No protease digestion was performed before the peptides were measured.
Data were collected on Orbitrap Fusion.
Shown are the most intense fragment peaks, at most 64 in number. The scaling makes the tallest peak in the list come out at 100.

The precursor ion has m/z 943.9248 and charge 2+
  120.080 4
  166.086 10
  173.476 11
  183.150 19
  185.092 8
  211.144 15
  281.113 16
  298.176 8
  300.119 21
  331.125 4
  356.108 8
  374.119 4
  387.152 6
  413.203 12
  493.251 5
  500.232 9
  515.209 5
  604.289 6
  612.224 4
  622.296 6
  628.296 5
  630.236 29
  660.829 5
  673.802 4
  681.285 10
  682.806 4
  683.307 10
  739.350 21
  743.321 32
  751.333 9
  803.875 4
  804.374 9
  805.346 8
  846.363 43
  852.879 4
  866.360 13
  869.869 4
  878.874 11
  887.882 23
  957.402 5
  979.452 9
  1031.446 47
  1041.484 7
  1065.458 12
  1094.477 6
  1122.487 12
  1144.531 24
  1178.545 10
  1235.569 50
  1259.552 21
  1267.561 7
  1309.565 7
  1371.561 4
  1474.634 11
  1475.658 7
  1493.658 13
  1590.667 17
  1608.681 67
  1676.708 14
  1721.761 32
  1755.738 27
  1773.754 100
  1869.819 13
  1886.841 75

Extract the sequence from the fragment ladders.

The neutral mass of the precursor (m/z 943.9248, 2+) is 1885.835 Da.

Starting from water plus a proton (19.018), the y series reads from the C-terminus:
y1 166.086: +147.068 = F
y2 281.113: +115.027 = D
y(n) 846.363: +565.250 = a stretch of undetermined residues
y(n) 1031.446: +185.083 = tentatively A + N, or G + Q, order unknown
y(n) 1144.531: +113.085 = L/I
y(n) 1259.552: +115.021 = D
y(n) 1474.634: +215.082 = tentatively N + T, or Q + S, order unknown
y(n) 1676.708: +202.074 = tentatively A + M, or C + V, or D + S, order unknown
y(n) 1773.754: +97.046 = P
The whole peptide (MH+) lies 113.09 above the last y ion, matching L/I

b series from the N-terminal end, starting value H+ (1.007):
b2 211.144: +210.137 = tentatively L/I + P, order unknown
b3 298.176: +87.032 = S
b4 413.203: +115.027 = D
b5 500.232: +87.029 = S
b6 628.296: +128.064 = Q
b7 743.321: +115.025 = D
b(n) 1041.484: +298.163 = a stretch of undetermined residues
b(n) 1178.545: +137.061 = H
b(n) 1235.569: +57.024 = G
b(n) 1721.761: +486.192 = a stretch of undetermined residues
Last b -> MH+ - H2O (whole peptide): 147.07 = F

Joining the ladders at b 1235.569 and y 281.113: 371.17 = a stretch of undetermined residues

Result: LPSDSQDL[185.083 Da]HG[371.17 Da]DF, incomplete where a mass is shown. L stands for leucine or isoleucine, which have the same mass.

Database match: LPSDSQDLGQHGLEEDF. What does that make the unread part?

185.083 Da is GQ, whose residues add up to 185.080.
371.17 Da is LEE, whose residues add up to 371.169.
Whole peptide: calculated 1885.833 Da, measured 1885.835.

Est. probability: 99%
Ions assigned:
- 120.080: Imm-F
- 166.086: y1
- 183.150: a2
- 185.092: internal-PS
- 211.144: b2
- 281.113: y2
- 298.176: b3
- 300.119: internal-PSD
- 331.125: internal-DSQ
- 356.108: internal-EED-H2O
- 374.119: internal-EED
- 387.152: internal-PSDS
- 413.203: b4
- 500.232: b5
- 515.209: internal-PSDSQ
- 628.296: b6
- 630.236: internal-PSDSQD
- 739.350: b14++
- 743.321: b7
- 803.875: b15++
- 846.363: y7
- 852.879: b16-NH3++
- 878.874: y16-NH3++
- 957.402: y8-NH3
- 1031.446: y9
- 1041.484: b10
- 1144.531: y10
- 1178.545: b11
- 1235.569: b12
- 1259.552: y11
- 1474.634: y13
- 1676.708: y15
- 1721.761: b16
- 1755.738: y16-H2O
- 1773.754: y16
- 1886.841: p